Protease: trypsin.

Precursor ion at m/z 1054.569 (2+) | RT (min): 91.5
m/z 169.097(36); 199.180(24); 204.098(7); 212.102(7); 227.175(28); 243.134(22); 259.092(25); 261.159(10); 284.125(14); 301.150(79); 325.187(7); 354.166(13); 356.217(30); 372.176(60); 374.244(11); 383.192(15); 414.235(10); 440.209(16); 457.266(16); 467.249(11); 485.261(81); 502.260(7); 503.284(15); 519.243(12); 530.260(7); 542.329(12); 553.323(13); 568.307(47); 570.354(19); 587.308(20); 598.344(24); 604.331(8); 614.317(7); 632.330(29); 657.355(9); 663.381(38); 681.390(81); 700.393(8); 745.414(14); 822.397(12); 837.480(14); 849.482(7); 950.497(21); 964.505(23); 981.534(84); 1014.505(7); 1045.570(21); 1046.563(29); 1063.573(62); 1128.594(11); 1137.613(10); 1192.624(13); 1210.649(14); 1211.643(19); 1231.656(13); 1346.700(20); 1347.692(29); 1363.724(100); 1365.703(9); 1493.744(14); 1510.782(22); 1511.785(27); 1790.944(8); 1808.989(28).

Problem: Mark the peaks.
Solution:
204.098,y2
301.150,y3
414.235,y4
542.329,y5
657.355,y6
981.534,y9
1363.724,y13
1510.782,y14
227.175,b2
356.217,b3
485.261,b4
598.344,b5
745.414,b6
284.125,y3-NH3
964.505,y9-NH3
1063.573,y10-NH3
1346.700,y13-NH3
467.249,b4-H2O
1790.944,b16-NH3
199.180,a2
457.266,a4
1045.570,precursor-H2O^2
169.097,internal PA
212.102,internal PN
243.134,internal LE
259.092,internal EE
261.159,internal IF
325.187,internal PNL
354.166,internal LEE-H2O
372.176,internal LEE
383.192,internal PEGV
519.243,internal EEIF
568.307,internal PNLDK
681.390,internal PNLDKL
1347.692,y13-NH3 13C
1511.785,y14 13C

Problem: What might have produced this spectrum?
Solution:
1. LLEEIFPEGVPNLDKLPAN (very high)